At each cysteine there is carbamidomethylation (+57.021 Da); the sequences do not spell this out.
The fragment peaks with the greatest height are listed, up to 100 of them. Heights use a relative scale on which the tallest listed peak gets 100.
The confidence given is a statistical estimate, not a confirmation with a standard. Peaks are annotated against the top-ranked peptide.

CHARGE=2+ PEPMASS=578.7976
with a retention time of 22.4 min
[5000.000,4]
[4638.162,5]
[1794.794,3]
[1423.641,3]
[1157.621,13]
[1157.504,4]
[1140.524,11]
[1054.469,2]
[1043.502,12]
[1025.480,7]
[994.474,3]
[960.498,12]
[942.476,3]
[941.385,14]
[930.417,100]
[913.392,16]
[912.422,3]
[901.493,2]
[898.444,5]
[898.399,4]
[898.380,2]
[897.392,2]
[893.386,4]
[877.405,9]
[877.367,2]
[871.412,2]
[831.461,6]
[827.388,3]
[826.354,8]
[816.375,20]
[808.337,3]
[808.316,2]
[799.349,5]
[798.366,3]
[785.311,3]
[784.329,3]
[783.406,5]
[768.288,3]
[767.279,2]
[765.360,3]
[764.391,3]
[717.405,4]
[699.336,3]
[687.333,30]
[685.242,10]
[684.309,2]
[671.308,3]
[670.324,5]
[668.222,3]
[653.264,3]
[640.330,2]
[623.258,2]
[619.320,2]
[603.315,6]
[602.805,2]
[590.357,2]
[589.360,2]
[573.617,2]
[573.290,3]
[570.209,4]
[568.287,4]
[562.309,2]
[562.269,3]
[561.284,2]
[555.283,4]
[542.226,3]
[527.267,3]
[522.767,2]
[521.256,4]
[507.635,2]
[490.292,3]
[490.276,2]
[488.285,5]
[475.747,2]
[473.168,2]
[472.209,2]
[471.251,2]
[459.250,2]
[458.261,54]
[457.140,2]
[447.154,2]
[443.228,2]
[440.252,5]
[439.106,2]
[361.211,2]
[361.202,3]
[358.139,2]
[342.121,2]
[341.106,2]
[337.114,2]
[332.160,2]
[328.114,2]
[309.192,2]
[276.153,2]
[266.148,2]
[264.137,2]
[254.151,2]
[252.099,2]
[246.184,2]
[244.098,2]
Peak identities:
- y2 +VK, 246.184
- y3 +D, 361.211
- y4 +P, 458.261
- y5 +D, 573.290
- y6 +N, 687.333
- y7 +E, 816.375
- y8 +N, 930.417
- y9 +I, 1043.502
- b6, 699.336
- y4-H2O, 440.252
- y5-H2O, 555.283
- y7-H2O, 798.366
- y7-NH3, 799.349
- y8-NH3, 913.392
- y9-H2O, 1025.480
- internal-DPD, 328.114
- internal-NEN, 358.139
Sequence: LINENDPDVK (prob. 0.99)
Modifications: none; Elemental formula: C49H81N13O19; Calculated monoisotopic mass: 1155.5772 Da; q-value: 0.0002

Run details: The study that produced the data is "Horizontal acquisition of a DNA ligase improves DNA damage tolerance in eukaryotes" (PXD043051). The origin of the sample is Adineta vaga. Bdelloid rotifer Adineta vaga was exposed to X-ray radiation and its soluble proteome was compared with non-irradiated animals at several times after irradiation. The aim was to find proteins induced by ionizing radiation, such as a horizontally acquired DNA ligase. Sample conditions: material: whole animal soluble protein extract. The sample was digested using trypsin. The instrument was timsTOF Pro.